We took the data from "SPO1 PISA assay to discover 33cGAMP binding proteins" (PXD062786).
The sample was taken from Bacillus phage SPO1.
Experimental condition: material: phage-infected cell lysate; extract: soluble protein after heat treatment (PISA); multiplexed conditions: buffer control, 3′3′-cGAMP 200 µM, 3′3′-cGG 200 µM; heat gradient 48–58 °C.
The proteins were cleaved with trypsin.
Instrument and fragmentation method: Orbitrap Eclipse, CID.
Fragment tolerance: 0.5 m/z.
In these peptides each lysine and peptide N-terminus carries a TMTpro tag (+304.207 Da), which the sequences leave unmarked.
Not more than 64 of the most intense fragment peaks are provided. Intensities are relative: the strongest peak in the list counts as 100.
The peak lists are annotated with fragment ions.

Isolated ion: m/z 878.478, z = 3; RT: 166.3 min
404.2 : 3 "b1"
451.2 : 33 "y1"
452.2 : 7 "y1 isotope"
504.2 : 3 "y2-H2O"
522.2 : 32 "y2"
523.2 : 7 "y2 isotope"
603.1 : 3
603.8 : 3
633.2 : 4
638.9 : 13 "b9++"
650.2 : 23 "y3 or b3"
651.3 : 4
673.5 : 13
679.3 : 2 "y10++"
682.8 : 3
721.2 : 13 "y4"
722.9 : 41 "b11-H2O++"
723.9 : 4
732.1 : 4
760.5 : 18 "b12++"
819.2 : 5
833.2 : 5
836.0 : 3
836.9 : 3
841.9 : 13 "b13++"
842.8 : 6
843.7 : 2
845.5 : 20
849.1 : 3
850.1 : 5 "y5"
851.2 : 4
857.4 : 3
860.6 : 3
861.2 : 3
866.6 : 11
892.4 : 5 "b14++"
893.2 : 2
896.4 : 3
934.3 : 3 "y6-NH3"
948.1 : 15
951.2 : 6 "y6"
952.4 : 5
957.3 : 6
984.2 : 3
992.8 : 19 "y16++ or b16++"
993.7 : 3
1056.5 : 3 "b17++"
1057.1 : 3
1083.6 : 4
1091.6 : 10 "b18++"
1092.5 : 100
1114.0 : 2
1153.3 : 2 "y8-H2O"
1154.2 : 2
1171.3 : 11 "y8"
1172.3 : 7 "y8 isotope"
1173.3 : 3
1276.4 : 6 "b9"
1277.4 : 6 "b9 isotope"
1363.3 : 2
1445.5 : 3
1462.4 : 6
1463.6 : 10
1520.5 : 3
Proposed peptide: VVFSEPELASVGYTEAQAK
ID confidence: near certain
Competing matches: -
Calculated monoisotopic mass: 2632.4245 Da; Intensity explained: 51%; Backbone bonds with an ion: 9 of 18; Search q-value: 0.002; Stretches of unproven order: V2-A9, S10-V11, A16-Q17